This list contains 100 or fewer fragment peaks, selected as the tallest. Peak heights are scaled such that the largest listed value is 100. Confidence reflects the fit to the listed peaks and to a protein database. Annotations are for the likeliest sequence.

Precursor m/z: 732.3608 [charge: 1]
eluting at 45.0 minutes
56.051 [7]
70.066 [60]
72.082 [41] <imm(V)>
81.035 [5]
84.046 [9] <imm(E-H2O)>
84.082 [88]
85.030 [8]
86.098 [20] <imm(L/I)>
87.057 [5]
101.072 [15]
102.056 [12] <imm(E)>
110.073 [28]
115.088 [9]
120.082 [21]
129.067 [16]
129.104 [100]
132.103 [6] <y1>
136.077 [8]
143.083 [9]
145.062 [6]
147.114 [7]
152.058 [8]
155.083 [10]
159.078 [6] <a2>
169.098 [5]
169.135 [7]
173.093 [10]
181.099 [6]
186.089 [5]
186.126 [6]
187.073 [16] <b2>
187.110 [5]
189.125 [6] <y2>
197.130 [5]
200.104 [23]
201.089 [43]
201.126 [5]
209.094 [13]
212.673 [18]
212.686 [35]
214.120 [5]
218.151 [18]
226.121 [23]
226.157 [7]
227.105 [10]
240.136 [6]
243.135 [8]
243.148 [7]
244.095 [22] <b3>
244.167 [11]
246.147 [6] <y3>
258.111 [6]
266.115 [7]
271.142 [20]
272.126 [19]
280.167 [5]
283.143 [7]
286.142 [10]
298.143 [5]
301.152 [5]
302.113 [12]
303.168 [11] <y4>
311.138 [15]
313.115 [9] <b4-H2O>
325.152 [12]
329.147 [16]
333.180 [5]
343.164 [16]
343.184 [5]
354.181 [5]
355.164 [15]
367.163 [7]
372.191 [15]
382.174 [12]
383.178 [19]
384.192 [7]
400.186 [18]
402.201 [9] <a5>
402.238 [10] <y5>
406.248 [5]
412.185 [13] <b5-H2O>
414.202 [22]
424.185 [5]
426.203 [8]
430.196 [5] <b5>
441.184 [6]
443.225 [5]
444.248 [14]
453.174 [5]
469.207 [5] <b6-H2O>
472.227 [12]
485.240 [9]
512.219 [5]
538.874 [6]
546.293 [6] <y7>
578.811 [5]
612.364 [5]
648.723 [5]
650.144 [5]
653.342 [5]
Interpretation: GEGSVGGGL
How sure: strong, 90%
Also possible: ADGVGDAK, very weak, 5%
The evidence is split between these peptides.
Elemental formula: C29H49N9O13
Monoisotopic mass: 731.3450 Da
Mass error: +11.7 ppm
Share of listed intensity explained: 17%
Cleavages seen: 7 of 8
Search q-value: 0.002
Protein: Membrane protein FAM174A (FAM174A, Q8TBP5)
Protein positions: 101-109
Taxon: Homo sapiens

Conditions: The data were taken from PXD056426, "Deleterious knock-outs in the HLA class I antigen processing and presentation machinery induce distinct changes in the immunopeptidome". The origin of the sample is Homo sapiens. Recorded for this sample: strain: HAP1; material: cultured cells; extract: HLA class I immunopeptides (W6/32 immunoprecipitation). Undigested sample; no protease applied. Precursors were fragmented using HCD; instrument: Q Exactive HF.